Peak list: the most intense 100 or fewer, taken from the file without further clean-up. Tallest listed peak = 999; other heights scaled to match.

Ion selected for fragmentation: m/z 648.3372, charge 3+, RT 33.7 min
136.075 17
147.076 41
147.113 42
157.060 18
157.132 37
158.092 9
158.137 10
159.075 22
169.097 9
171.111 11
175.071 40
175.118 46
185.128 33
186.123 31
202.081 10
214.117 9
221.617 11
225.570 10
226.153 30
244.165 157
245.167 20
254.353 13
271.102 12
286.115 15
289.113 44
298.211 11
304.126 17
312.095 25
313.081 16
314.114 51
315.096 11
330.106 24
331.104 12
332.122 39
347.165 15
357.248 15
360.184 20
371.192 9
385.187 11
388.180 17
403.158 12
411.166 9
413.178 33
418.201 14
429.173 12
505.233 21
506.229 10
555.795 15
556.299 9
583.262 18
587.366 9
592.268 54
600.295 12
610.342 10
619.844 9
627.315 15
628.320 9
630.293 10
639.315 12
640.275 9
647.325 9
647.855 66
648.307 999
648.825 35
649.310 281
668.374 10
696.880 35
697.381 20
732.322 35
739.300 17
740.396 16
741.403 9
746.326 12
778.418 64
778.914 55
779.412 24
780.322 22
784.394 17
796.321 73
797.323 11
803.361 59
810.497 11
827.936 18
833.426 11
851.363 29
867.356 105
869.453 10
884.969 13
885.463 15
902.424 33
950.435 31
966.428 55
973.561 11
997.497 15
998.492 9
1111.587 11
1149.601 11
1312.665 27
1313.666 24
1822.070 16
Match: SSNVYGPHQYPEKVIPK, almost certain
Chemical formula: C89H135N23O26
Error: -2.6 ppm
Share of listed intensity explained: 22%
Source protein: dTDP-D-glucose 4,6-dehydratase (TGDS, O95455)
Protein's organism: Homo sapiens
Neutral mass: 1941.990 Da
Ions assigned: 147.113 [y1] | 244.165 [y2] | 357.248 [y3] | 810.497 [y7] | 973.561 [y8] | 619.844 [y10^2] | 668.374 [y11^2] | 696.880 [y12^2] | 778.418 [y13^2] | 827.936 [y14^2] | 884.969 [y15^2] | 175.071 [b2] | 289.113 [b3] | 388.180 [b4] | 226.153 [y2-H2O] | 157.060 [b2-H2O] | 271.102 [b3-H2O] | 413.178 [b8-NH3^2] | 147.076 [a2] | 360.184 [a4] | 136.075 [immonium Y] | 245.167 [y2 13C] | 697.381 [y12^2 13C] | 778.914 [y13^2 13C] | 779.412 [y13^2 13C2] | 885.463 [y15^2 13C]

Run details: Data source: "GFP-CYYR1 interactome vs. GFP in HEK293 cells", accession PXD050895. The sample derives from Homo sapiens. Recorded for this sample: strain: HEK293; material: cell lysate; extract: GFP-Trap affinity pull-down. Digestion was done with trypsin. The fragmentation method was HCD, and the measurements were made on Q Exactive HF-X.